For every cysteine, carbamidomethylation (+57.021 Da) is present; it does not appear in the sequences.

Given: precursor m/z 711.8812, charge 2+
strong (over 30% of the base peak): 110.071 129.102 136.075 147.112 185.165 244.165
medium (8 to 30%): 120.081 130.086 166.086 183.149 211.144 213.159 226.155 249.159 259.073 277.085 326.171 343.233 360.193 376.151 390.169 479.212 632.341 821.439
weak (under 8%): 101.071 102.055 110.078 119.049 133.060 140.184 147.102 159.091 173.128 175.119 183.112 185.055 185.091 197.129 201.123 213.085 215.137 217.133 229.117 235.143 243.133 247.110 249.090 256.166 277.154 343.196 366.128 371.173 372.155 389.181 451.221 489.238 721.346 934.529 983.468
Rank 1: IVM(+15.99)ELYSDIVPK
Reliability: confident, 99%
Lower-ranked matches: n/a
Modifications: oxidation on M3 | Formula: C65H107N13O20S | Error: +0.2 ppm | Protein's organism: Haemonchus contortus | Residues whose order the peaks leave open: I1-V2, Y6-I9
Annotation:
147.112 → y1 +K
244.165 → y2 +P
343.233 → y3 +V
821.439 → y7
934.529 → y8 +L
213.159 → b2 +IV
360.193 → b3 +M(+15.99)
489.238 → b4 +E
129.102 → y1-H2O
130.086 → y1-NH3
226.155 → y2-H2O
185.165 → a2
197.129 → internal VP
201.123 → internal DI-CO
215.137 → internal EL-CO
229.117 → internal DI
243.133 → internal EL
247.110 → internal VM(+15.99)
249.090 → internal M(+15.99)E-CO
249.159 → internal LY-CO
259.073 → internal M(+15.99)E-H2O
277.085 → internal M(+15.99)E
277.154 → internal LY
366.128 → internal YSD
376.151 → internal VM(+15.99)E
390.169 → internal M(+15.99)EL
479.212 → internal LYSD
102.055 → immonium E
136.075 → immonium Y

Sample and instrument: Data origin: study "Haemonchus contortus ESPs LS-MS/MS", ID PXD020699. Species of origin: Haemonchus contortus. Recorded for this sample: material: excretory-secretory products. Digested with trypsin. Peptides were fragmented with HCD and the spectra were recorded on Q Exactive.